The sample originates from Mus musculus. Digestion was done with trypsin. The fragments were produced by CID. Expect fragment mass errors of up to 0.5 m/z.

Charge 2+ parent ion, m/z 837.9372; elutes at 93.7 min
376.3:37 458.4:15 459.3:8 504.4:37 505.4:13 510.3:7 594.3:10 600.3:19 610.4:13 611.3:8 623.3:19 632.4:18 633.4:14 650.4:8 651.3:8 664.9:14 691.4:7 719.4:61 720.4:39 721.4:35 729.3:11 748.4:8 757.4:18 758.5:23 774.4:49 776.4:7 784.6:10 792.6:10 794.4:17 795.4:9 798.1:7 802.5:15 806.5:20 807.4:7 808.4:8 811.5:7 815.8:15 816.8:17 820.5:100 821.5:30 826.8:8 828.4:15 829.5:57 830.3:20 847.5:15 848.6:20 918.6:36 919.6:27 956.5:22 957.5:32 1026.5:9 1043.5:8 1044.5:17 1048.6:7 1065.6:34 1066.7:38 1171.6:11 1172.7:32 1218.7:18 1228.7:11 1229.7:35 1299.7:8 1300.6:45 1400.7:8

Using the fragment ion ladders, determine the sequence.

At charge 2+, a precursor m/z of 837.9372 gives a neutral mass of 1673.860 Da.

With water plus a proton (19.018) as the starting point, the y ladder from the C-terminus reads:
y1 376.3: +357.3 = K(+229.16)
y2 504.4: +128.1 = Q
y3 632.4: +128.0 = Q
y4 719.4: +87.0 = S
y5 847.5: +128.1 = Q
y6 918.6: +71.1 = A
y7 1065.6: +147.0 = F
y8 1228.7: +163.1 = Y
Between the last y ion and the whole peptide (MH+): 446.2 = an unassigned stretch

Series: b; read from: N-terminus; start: a proton (1.007):
b 610.4: +609.4 = an unassigned stretch
b 757.4: +147.0 = F
b 828.4: +71.0 = A
b 956.5: +128.1 = Q
b 1043.5: +87.0 = S
b 1171.6: +128.1 = Q
b 1299.7: +128.1 = Q
From the last b ion to the whole peptide (MH+, less water): 357.2 = K(+229.16)

Result: <446.2>YFAQSQQK(+229.16), incomplete where a mass is shown.

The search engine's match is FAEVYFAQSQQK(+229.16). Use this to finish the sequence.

FAEV accounts for the 446.2 gap (calc. 446.217).
Calculated mass 1673.862 Da; observed 1673.860 Da.

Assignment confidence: 0.99
Peak identities: y1 at 376.3, y2 at 504.4, y2 13C at 505.4, b5 at 610.4, y3 at 632.4, y4 at 719.4, b6 at 757.4, b7-NH3 at 811.5, b7 at 828.4, y5 at 847.5, y6 at 918.6, y6 13C at 919.6, b8 at 956.5, b9-NH3 at 1026.5, b9 at 1043.5, y7-NH3 at 1048.6, y7 at 1065.6, b10 at 1171.6, y8 at 1228.7, b11 at 1299.7